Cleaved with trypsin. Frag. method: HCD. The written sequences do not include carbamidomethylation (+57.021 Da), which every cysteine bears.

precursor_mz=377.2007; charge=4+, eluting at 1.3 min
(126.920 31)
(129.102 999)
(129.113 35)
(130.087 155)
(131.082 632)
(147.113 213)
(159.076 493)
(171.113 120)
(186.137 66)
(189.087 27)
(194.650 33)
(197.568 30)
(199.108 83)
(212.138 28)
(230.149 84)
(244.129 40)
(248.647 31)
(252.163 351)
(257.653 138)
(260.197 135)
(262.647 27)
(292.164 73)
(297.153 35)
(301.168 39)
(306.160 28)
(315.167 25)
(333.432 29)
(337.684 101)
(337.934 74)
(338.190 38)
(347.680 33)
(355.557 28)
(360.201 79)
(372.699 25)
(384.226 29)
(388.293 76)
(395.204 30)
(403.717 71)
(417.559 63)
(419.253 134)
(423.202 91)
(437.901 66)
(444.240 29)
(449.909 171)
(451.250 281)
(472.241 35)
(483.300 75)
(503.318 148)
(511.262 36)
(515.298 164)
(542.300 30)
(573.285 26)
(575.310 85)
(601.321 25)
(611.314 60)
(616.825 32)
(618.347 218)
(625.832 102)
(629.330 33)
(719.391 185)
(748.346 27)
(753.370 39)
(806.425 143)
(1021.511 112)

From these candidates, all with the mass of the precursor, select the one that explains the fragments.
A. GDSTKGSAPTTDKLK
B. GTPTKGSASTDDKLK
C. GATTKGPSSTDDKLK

B; GTPTKGSASTDDKLK. b and y ions with a match: 6 for A, 20 for B and 11 for C.

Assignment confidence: very high
Peak annotations: {"y1": 147.113, "y2": 260.197, "y3": 388.293, "y3^2": 194.650, "y4": 503.318, "y4^2": 252.163, "y5": 618.347, "y6": 719.391, "y6^2": 360.201, "y7": 806.425, "y7^2": 403.717, "y10": 1021.511, "y10^2": 511.262, "y11^2": 575.310, "y12^2": 625.832, "y12^3": 417.559, "y13^3": 449.909, "y13^4": 337.684, "b2": 159.076, "b7": 629.330, "b7^2": 315.167, "y1-18": 129.102, "y1-17": 130.087, "y3-17^2": 186.137, "y5-17": 601.321, "y7-17^2": 395.204, "y12-18^2": 616.825, "b6-18^2": 262.647, "b7-18": 611.314, "b7-18^2": 306.160, "a2": 131.082, "p-18^4": 372.699, "int TP-28": 171.113, "int ST": 189.087, "int TP": 199.108, "int TK-18": 212.138, "int TK": 230.149, "int DK": 244.129, "int PTKG": 384.226, "int DDKL": 472.241, "y13^4 M+1": 337.934}